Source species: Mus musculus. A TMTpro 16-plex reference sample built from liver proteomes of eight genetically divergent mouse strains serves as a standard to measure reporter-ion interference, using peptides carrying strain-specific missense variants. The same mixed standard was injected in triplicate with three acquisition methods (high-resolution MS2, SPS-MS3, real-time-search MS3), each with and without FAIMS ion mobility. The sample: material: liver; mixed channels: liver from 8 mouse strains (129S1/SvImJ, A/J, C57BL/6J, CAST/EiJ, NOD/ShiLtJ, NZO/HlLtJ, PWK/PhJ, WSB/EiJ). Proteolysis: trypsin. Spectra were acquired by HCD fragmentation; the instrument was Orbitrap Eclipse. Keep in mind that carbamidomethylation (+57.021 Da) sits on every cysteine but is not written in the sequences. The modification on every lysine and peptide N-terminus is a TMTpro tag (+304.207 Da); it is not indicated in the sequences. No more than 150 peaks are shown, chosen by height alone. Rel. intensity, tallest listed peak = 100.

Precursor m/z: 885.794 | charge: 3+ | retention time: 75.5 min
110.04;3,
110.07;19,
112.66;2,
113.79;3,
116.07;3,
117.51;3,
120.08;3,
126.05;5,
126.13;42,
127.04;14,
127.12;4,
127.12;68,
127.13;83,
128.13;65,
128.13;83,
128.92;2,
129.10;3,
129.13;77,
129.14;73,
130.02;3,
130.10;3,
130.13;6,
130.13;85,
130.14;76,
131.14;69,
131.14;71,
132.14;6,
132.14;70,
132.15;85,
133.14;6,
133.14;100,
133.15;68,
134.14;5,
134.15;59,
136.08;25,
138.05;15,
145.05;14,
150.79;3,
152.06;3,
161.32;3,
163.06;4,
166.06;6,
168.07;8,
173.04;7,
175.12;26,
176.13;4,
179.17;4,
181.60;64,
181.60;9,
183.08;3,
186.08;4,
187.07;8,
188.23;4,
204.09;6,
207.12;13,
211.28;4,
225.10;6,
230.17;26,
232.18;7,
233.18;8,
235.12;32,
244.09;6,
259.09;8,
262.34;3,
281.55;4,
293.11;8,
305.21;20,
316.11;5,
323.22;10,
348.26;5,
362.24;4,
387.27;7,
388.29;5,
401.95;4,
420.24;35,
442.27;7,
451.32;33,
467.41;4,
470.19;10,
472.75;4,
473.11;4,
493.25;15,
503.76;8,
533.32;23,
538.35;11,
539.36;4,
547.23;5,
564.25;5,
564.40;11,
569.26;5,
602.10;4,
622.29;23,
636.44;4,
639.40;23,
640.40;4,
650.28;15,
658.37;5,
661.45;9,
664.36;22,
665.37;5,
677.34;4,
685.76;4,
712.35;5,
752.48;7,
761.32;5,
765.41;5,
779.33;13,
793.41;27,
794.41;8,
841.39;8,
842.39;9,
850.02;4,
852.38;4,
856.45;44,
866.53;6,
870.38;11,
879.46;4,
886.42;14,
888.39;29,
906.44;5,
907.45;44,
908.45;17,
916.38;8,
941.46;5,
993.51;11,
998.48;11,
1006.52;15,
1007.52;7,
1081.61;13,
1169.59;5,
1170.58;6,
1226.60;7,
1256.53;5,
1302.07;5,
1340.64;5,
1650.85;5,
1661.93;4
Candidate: DLMENVYGNPHSQNITSK
Confidence in the match: 99%
Elemental formula: C102[13C]14H185N27[15N]4O37S
Monoisotopic mass: 2654.3619 Da
Matched intensity: 68%
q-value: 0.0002
Protein: Molybdenum cofactor sulfurase (Mocos, Q14CH1)
Annotated peaks: 451.32 (y1 +K), 538.35 (y2 +S), 639.40 (y3 +T), 752.48 (y4 +I), 866.53 (y5 +N), 1081.61 (y7 +SQ), 658.37 (y9^2 +PH), 420.24 (b1 +D), 533.32 (b2 +L), 664.36 (b3 +M), 793.41 (b4 +E), 907.45 (b5 +N), 1006.52 (b6 +V), 1169.59 (b7 +Y), 1226.60 (b8 +G), 1340.64 (b9 +N), 765.41 (a4), 879.46 (a5), 564.25 (int(PHSQN)), 677.34 (int(PHSQNI)), 110.07 (H immonium), 136.08 (Y immonium), 305.21 (cleaved tag), 126.13 (tag reporter), 127.12 (tag reporter), 127.12 (tag reporter), 127.13 (tag reporter), 128.13 (tag reporter), 128.13 (tag reporter), 129.13 (tag reporter), 129.14 (tag reporter), 130.13 (tag reporter), 130.13 (tag reporter), 130.14 (tag reporter), 131.14 (tag reporter), 131.14 (tag reporter), 132.14 (tag reporter), 132.14 (tag reporter), 132.15 (tag reporter), 133.14 (tag reporter), 133.14 (tag reporter), 133.15 (tag reporter), 134.14 (tag reporter), 134.15 (tag reporter), 539.36 (y2 13C), 640.40 (y3 13C), 665.37 (b3 13C), 794.41 (b4 13C), 908.45 (b5 13C), 1007.52 (b6 13C)